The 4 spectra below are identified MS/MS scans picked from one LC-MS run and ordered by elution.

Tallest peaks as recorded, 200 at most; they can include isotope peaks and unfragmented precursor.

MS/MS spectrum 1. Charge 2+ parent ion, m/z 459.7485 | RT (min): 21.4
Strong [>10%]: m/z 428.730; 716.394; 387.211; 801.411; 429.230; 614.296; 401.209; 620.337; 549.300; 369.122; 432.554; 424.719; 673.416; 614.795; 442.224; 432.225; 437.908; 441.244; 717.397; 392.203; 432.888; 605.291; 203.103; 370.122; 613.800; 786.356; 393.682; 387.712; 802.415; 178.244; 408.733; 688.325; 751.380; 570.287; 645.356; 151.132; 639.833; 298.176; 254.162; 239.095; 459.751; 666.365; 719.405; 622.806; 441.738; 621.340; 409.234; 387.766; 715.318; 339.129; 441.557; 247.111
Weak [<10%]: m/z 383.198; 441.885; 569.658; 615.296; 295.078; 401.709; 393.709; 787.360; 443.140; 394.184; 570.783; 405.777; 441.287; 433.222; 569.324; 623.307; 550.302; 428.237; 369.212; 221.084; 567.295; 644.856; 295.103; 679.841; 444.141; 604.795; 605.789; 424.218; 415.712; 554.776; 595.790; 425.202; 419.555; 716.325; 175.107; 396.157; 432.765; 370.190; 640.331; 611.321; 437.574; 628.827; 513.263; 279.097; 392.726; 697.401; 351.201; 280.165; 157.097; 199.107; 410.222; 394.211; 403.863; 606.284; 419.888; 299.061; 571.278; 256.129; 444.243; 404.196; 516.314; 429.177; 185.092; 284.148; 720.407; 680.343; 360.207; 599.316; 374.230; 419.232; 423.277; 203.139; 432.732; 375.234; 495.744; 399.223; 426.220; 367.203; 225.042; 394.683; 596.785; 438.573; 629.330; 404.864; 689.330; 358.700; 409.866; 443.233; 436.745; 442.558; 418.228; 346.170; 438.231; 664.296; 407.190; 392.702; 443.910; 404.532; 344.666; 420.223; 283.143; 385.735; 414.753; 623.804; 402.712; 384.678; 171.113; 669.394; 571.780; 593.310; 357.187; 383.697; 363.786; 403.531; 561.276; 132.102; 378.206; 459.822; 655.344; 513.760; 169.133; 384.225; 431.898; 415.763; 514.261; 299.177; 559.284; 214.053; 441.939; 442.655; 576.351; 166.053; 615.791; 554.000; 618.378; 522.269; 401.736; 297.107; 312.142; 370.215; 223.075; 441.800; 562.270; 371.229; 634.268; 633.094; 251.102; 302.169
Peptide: TTAEREIV
How sure: 98%
Alternative assignments: none
Theoretical neutral mass: 917.4818 Da
Intensity explained: 17%
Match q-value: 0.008
Observed mass: 917.482 Da
Residues the ladder does not order: none
Annotated peaks: 716.394 y6, 801.411 b7, 401.209 b7^2, 717.397 y6 M+1, 392.203 b7-H2O^2, 203.103 b2, 802.415 b7 M+1, 688.325 b6, 645.356 y5, 459.751 parent^2, 401.709 b7^2 M+1, 175.107 a2, 256.129 b3-H2O, 516.314 y4, 185.092 b2-H2O, 689.330 b6 M+1, 358.700 y6^2, 392.702 b7-H2O^2 M+1, 344.666 b6^2, 559.284 b5

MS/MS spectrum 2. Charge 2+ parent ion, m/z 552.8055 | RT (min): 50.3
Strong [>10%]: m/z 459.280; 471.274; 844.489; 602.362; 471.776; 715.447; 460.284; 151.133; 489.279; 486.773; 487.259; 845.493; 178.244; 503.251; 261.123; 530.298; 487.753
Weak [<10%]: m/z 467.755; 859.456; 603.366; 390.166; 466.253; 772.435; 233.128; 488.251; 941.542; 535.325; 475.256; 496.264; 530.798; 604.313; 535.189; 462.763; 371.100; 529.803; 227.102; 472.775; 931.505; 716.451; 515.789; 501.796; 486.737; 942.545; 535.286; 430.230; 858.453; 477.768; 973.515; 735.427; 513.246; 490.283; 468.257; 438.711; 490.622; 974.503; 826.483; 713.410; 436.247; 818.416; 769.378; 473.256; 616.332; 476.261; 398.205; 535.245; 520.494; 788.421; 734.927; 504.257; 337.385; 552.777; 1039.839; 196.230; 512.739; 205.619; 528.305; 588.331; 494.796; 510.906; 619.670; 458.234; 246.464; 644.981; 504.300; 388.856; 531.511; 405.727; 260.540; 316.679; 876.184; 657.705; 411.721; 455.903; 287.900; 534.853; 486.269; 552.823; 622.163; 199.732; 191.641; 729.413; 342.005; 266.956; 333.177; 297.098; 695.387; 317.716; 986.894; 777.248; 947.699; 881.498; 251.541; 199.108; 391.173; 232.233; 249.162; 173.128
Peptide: YPEILRSNL
How sure: 99%
Alternative assignments: none
Theoretical neutral mass: 1103.5975 Da
Intensity explained: 45%
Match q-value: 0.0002
Observed mass: 1103.596 Da
Residues the ladder does not order: S7-N8
Annotated peaks: 471.274 y8^2, 844.489 y7, 602.362 y5, 471.776 y8^2 M+1, 715.447 y6, 489.279 y4, 487.259 b8^2, 845.493 y7 M+1, 503.251 b4, 261.123 b2, 603.366 y5 M+1, 390.166 b3, 772.435 b6, 233.128 a2, 941.542 y8, 475.256 a4, 462.763 y8-NH3^2, 227.102 internal PE, 716.451 y6 M+1, 942.545 y8 M+1, 973.515 b8, 490.283 y4 M+1, 826.483 y7-H2O, 616.332 b5, 476.261 a4 M+1, 504.257 b4 M+1, 333.177 y3, 199.108 internal PE-CO, 391.173 b3 M+1

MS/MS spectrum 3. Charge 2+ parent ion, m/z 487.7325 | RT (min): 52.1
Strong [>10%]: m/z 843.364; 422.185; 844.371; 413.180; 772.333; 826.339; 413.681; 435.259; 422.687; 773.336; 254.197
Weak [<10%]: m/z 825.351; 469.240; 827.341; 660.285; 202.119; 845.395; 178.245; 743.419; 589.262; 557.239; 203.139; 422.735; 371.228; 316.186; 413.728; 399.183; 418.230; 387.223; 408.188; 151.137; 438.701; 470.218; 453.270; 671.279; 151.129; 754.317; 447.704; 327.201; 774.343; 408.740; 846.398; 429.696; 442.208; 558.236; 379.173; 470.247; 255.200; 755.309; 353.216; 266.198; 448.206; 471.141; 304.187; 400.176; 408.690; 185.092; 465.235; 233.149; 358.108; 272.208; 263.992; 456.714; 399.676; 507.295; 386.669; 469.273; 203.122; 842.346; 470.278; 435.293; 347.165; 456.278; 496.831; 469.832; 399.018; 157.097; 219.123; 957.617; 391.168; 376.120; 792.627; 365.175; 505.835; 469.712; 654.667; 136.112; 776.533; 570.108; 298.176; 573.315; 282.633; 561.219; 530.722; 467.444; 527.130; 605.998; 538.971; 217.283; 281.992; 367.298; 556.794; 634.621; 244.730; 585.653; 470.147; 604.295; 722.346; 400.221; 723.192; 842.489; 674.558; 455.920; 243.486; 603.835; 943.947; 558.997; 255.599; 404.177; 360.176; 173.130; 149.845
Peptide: SPWADNTAL
How sure: 98%
Alternative assignments: none
Theoretical neutral mass: 973.4505 Da
Intensity explained: 45%
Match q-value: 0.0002
Observed mass: 973.450 Da
Residues the ladder does not order: S1-P2
Annotated peaks: 843.364 b8, 844.371 b8 M+1, 772.333 b7, 826.339 b8-NH3, 773.336 b7 M+1, 825.351 b8-H2O, 827.341 b8-NH3 M+1, 557.239 b5, 203.139 y2, 418.230 y4, 671.279 b6, 754.317 b7-H2O, 774.343 b7 M+2, 442.208 b4, 304.187 y3, 185.092 b2, 157.097 a2, 604.295 y6, 400.221 y4-H2O

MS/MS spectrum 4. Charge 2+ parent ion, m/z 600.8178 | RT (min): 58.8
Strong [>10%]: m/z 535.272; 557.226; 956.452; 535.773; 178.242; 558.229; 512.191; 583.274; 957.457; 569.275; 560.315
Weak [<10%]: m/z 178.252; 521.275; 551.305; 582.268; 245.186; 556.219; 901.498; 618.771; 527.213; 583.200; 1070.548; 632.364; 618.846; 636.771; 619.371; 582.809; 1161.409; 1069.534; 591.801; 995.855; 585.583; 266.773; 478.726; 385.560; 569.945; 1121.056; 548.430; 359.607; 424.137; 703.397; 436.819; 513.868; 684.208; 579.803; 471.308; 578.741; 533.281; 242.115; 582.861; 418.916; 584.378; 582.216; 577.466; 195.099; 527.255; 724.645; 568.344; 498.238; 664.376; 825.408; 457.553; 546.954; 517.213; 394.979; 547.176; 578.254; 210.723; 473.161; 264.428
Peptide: APMPTASTAQIL
How sure: 90%
Alternative assignments: none
Theoretical neutral mass: 1199.6220 Da
Intensity explained: 16%
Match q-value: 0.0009
Observed mass: 1199.621 Da
Residues the ladder does not order: A1-M3, P4-T5, S7-Q10
Annotated peaks: 956.452 b10, 957.457 b10 M+1, 569.275 b6, 245.186 y2, 901.498 y9, 632.364 y6, 1069.534 b11, 703.397 y7, 498.238 b5

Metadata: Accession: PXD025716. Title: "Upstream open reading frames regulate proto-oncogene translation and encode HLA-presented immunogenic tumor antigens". Sample from Homo sapiens. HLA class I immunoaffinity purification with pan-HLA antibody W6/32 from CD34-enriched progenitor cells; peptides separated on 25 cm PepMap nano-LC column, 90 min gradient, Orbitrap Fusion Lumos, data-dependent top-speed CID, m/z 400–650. Sample details: material: CD34-enriched hematopoietic progenitor cells from mobilized blood; clinical group: benign (no hematological malignancy); extract: HLA class I peptides (W6/32 immunoaffinity); method: nano-LC-MS/MS, Orbitrap Fusion Lumos, CID, positive. Peptides analyzed as is, no protease digest. The technique used to fragment the peptides was CID.